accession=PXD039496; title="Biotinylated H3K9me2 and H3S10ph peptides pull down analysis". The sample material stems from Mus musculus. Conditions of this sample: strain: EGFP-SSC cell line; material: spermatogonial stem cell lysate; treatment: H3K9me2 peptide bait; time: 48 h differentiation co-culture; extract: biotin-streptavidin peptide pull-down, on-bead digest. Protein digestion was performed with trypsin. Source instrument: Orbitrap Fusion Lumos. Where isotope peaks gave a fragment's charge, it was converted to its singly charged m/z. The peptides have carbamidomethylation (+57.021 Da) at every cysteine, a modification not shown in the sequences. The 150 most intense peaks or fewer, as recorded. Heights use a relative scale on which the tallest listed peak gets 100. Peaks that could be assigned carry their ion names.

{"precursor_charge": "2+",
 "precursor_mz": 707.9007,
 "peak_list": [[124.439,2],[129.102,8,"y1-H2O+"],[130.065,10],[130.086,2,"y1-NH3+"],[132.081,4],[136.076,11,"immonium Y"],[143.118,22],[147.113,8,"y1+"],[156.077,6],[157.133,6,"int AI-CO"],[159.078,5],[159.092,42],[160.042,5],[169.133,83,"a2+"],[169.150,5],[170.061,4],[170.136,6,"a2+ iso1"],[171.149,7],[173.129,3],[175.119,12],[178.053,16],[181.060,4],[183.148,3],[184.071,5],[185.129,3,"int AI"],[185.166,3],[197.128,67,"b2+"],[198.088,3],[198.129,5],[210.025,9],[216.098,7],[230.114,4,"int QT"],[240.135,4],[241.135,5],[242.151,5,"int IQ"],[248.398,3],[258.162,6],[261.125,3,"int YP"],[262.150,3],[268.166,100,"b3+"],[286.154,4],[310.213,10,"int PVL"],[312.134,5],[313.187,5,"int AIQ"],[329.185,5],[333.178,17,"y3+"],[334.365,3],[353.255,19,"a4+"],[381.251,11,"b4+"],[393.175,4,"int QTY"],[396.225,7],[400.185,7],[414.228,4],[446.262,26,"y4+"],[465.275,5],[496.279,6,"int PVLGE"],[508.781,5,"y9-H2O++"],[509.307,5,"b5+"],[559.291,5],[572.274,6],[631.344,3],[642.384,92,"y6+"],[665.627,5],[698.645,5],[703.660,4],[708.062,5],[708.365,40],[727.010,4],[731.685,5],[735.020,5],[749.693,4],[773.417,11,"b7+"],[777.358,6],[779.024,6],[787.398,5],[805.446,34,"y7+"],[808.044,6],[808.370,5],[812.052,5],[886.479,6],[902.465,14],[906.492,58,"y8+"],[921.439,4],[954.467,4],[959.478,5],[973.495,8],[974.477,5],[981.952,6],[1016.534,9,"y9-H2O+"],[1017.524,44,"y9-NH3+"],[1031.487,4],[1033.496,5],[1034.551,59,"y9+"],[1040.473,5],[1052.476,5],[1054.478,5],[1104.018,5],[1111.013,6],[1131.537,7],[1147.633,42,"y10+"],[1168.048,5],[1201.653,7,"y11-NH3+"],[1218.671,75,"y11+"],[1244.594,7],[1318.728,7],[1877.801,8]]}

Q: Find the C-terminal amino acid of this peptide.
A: K (lysine).

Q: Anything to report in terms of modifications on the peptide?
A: None.

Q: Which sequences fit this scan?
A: PVAIQTYPVLGEK
Assignment confidence: 99%

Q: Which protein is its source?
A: U3 small nucleolar RNA-associated protein 15 homolog (Utp15, Q8C7V3), residues 6 to 18.

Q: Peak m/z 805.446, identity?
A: m/z 805.446 is due to y7+, that is, the last 7 residues (YPVLGEK), charge 1+.

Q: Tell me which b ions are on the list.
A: b2, b3, b4, b5 and b7.

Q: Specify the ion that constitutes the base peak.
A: m/z 268.166 represents b3+, namely the first 3 residues (PVA), charge 1+.